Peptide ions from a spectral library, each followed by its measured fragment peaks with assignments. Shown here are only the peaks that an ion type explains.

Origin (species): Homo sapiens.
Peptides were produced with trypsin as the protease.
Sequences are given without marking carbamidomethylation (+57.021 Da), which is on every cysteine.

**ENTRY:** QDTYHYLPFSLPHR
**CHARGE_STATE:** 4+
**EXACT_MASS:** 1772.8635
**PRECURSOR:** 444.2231
m/e          Relative     assignment
173.13       103          internal-SL-CO
175.12       300          y1
201.12       73           internal-SL
205.12       210          y3++
216.10       32           a2
217.13       212          internal-PF-CO
235.12       73           internal-PH
245.13       100          internal-PF
301.13       41           internal-YH
312.18       138          y2
314.15       121          internal-PFS-H2O
332.16       116          internal-PFS
404.67       28           b6++
409.23       999          y3
522.32       75           y4
609.35       448          y5
627.25       34           b5-H2O
628.24       308          b5-NH3
756.42       241          y6
790.32       40           b6-H2O
791.30       273          b6-NH3
808.33       43           b6
853.46       263          y7
903.40       86           b7-H2O
904.39       367          b7-NH3
921.41       48           b7
1000.45      38           b8-H2O
1018.47      37           b8
$$$$
Reliability: 99%

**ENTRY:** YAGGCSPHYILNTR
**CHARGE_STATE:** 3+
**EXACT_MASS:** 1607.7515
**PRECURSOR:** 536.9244
m/e          Relative     assignment
175.12       322          y1
207.11       641          a2
390.21       77           y3
503.29       186          y4
616.38       285          y5
779.44       581          y6
916.50       494          y7
1013.55      999          y8
1100.59      162          y9
1317.65      94           y11
1374.66      761          y12
1445.70      469          y13
$$$$
Reliability: 99%

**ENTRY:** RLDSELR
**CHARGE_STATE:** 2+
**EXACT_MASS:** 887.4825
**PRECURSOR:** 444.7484
m/e          Relative     assignment
157.11       16           y1-H2O
158.09       36           y1-NH3
175.12       120          y1
244.13       10           y4-NH3++
270.19       11           b2
271.18       24           y2-NH3
288.20       210          y2
385.22       63           b3
435.74       13           parent-H2O++
472.25       21           b4
504.28       74           y4
573.30       73           a5
584.27       45           b5-NH3
601.29       213          b5
619.30       43           y5
686.39       35           a6
714.38       48           b6
732.39       66           y6
888.49       999          parent
$$$$
Reliability: 99%

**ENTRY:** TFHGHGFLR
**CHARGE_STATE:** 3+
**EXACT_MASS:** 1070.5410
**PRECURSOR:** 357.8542
m/e          Relative     assignment
158.09       91           y1-NH3
175.12       363          y1
221.13       637          a2
288.20       106          y2
342.16       86           internal-FHG
435.27       107          y3
492.29       527          y4
629.35       307          y5
686.37       999          y6
823.43       726          y7
$$$$
Reliability: 99%